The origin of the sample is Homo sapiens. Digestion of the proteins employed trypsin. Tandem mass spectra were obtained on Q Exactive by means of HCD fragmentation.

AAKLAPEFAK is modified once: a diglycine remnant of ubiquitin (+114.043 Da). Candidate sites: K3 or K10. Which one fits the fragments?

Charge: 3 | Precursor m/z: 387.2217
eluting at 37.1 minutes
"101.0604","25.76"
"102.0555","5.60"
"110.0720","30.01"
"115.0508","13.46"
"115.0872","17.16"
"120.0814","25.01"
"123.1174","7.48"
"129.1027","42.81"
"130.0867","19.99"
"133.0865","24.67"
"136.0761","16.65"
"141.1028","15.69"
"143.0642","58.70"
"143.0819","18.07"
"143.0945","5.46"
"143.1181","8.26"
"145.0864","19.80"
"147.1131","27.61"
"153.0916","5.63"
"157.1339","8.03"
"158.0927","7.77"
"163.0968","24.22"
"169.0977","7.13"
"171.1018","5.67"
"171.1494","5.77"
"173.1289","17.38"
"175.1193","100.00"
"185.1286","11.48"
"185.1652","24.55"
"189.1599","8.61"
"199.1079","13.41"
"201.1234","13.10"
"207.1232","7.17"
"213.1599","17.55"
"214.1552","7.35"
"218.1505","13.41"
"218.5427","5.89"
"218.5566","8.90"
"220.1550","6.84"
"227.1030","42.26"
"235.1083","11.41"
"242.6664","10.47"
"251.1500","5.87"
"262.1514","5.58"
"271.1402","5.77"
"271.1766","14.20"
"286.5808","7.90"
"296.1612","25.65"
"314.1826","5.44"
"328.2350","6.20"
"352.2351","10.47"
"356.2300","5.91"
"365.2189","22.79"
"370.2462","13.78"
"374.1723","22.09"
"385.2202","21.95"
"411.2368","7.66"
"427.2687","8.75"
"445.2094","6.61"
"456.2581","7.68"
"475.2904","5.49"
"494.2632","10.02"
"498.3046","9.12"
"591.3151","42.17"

The residue carrying it is K3: AAK[GG]LAPEFAK. The ion evidence from y1+ at 147.1131, y5++ at 296.1612 and y5+ at 591.3151 matches a modified K3 and not a modification on K10.

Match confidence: 99%
Peak labels: 147.1131 -> y1+, 218.1505 -> y2+, 365.2189 -> y3+, 494.2632 -> y4+, 591.3151 -> y5+, 296.1612 -> y5++, 143.0819 -> b2+, 385.2202 -> b3+, 498.3046 -> b4+, 129.1027 -> y1-H2O+, 130.0867 -> y1-NH3+, 201.1234 -> y2-NH3+, 115.0872 -> a2+, 374.1723 -> internal PEF, 427.2687 -> internal AK[GG]L, 445.2094 -> internal APEF, 102.0555 -> immonium E, 120.0814 -> immonium F